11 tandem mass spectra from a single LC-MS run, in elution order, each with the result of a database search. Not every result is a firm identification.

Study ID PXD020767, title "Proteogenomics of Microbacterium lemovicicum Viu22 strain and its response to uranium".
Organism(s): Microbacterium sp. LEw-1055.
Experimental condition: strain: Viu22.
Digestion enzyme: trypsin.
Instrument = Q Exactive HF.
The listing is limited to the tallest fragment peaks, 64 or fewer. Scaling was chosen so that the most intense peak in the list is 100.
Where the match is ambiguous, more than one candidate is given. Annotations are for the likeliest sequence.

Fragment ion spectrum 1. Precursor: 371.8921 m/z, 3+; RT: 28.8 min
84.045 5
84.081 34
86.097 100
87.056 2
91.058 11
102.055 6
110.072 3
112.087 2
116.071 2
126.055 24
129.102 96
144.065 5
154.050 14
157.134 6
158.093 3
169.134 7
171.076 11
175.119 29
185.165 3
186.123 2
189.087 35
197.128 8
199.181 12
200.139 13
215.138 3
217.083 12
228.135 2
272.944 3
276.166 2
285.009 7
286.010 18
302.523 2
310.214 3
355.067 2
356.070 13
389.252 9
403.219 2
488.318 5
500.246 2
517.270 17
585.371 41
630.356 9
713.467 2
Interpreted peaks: y1+ +R 175.119; y2+ +T 276.166; y3+ +L 389.252; y4+ +V 488.318; y5+ +P 585.371; y6+ +K 713.467; b2+ +SE 217.083; y1-NH3+ 158.093; y3-H2O++ 186.123; a2+ 189.087; int. PV-CO 169.134; int. PV 197.128; int. AK 200.139; int. LT 215.138; int. PVL 310.214; Imm-E-H2O 84.045; Imm-K-NH3 84.081; Imm-L/I 86.097; Imm-E 102.055; Imm-R-NH3 112.087
Plausible peptides:
1. SEIAKPVLTR (99%)
Modifications: none
Matched intensity: 55%

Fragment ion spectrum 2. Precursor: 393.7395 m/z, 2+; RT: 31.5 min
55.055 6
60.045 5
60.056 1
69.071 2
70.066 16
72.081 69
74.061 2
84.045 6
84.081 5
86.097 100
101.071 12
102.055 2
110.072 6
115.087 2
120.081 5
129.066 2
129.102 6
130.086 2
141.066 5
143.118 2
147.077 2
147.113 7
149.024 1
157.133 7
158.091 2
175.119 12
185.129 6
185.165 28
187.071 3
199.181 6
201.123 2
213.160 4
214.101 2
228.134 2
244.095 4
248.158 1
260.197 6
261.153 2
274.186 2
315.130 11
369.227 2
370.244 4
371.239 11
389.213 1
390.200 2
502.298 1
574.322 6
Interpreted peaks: no ion series assigned
Plausible peptides: not identified

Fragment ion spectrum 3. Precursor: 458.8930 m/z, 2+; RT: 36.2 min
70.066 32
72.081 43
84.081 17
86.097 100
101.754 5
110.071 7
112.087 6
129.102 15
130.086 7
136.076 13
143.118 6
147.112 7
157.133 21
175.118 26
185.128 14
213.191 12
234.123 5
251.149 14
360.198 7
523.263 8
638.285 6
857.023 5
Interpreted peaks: no ion series assigned
Plausible peptides: no confident match

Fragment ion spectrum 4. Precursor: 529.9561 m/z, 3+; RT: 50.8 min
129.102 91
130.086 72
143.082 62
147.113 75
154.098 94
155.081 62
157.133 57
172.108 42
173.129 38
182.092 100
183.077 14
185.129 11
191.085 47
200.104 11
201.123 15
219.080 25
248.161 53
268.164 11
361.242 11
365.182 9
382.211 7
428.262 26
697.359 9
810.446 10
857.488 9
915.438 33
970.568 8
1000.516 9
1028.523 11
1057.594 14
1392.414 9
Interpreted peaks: y1+ +K 147.113; y2+ +T 248.161; y3+ +I 361.242; y7+ 857.488; y8+ +I 970.568; y9+ +S 1057.594; b2+ +QA 200.104; y1-H2O+ 129.102; y1-NH3+ 130.086; b2-H2O+ 182.092; b2-NH3+ 183.077; b4-H2O+ 382.211; a2+ 172.108
Plausible peptides:
1. QAISMSINRPEITK (99%)
Modifications: none
Matched intensity: 49%

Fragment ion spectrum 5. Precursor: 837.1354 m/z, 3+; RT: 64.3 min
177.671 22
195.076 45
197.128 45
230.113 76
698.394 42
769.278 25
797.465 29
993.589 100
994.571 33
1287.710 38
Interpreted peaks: y7+ 698.394; y8+ +V 797.465; y10+ +PV 993.589; b2+ +TQ 230.113; int. PV 197.128
Plausible peptides:
1. TQPAASEPRPVTAPIPVVGAQPVAR (60%)

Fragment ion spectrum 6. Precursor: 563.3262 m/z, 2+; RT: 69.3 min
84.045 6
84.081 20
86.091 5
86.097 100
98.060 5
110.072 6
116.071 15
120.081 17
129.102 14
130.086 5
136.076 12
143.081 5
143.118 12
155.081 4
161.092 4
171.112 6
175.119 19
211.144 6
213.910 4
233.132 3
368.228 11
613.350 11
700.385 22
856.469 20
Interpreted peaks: y1+ +R 175.119; y5+ 613.350; y6+ +S 700.385; y8+ +GV 856.469; y3-NH3+ 368.228; a2+ 129.102; int. GI-CO 143.118; int. GI 171.112; int. PL 211.144; Imm-L/I 86.097
Plausible peptides:
1. VGIGVSPMPLR (90%)
Modifications: none
Matched intensity: 67%

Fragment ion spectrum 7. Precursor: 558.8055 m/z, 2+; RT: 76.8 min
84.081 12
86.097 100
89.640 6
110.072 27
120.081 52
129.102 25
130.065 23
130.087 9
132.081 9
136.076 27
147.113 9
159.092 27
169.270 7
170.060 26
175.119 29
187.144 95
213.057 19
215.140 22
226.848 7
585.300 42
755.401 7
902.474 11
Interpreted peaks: y1+ +R 175.119; y5+ 585.300; y7+ +GL 755.401; y8+ +F 902.474; b2+ +TI 215.140; a2+ 187.144; Imm-L/I 86.097; Imm-F 120.081
Plausible peptides:
1. TIFGLPSPER (90%)
Modifications: none
Matched intensity: 61%

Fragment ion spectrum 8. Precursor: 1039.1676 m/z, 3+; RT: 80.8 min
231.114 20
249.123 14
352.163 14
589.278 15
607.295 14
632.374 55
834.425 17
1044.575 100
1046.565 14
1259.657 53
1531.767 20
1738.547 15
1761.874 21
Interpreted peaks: y5+ 632.374; y7+ +SD 834.425; y9+ +PI 1044.575; y12+ +GSA 1259.657; y15+ +SNA 1531.767; b3+ +GFF 352.163; b6-H2O+ 607.295; int. FT-H2O 231.114; int. FT 249.123
Plausible peptides:
1. GFFTTAISESGQESAASNAGSAPISDSLREK (60%)

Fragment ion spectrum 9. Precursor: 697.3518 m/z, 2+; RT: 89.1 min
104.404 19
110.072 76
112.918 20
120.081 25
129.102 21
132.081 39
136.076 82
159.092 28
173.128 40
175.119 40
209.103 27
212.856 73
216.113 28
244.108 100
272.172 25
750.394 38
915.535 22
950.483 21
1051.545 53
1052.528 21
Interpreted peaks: y1+ +R 175.119; y2+ +P 272.172; y6+ 750.394; y8+ +AE 950.483; b2+ +GW 244.108; a2+ 216.113; Imm-Y 136.076; Imm-W 159.092
Plausible peptides:
1. GWVTAEYAMLPR (90%)
Modifications: none
Matched intensity: 45%

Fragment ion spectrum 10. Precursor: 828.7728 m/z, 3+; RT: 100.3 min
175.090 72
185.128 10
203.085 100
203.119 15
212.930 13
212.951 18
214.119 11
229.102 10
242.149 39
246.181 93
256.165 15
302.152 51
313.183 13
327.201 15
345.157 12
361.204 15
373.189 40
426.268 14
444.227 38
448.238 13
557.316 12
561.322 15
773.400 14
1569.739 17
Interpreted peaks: y2+ +VK 246.181; y3+ +D 361.204; y4+ +S 448.238; y5+ +I 561.322; y7+ +PD 773.400; b2+ +AM 203.085; b3+ +V 302.152; b4+ +A 373.189; b5+ +A 444.227; a2+ 175.090; int. AL 185.128; int. VAA 242.149; int. AAL 256.165
Plausible peptides:
1. AMVAALLGDTPSTLRDVPDISDVK (90%)
Modifications: none
Matched intensity: 77%

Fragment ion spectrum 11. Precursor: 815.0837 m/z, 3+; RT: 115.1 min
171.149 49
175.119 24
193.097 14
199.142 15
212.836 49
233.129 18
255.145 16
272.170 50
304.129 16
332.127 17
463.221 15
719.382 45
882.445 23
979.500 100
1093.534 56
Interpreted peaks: y1+ +R 175.119; y2+ +P 272.170; y6+ 719.382; y7+ +Y 882.445; y8+ +P 979.500; y9+ +N 1093.534; b2+ +VV 199.142; y2-NH3+ 255.145; a2+ 171.149; int. DSFL 463.221
Plausible peptides:
1. VVDSFLLGAEGYVNPYGNYIPR (90%)
Modifications: none
Matched intensity: 77%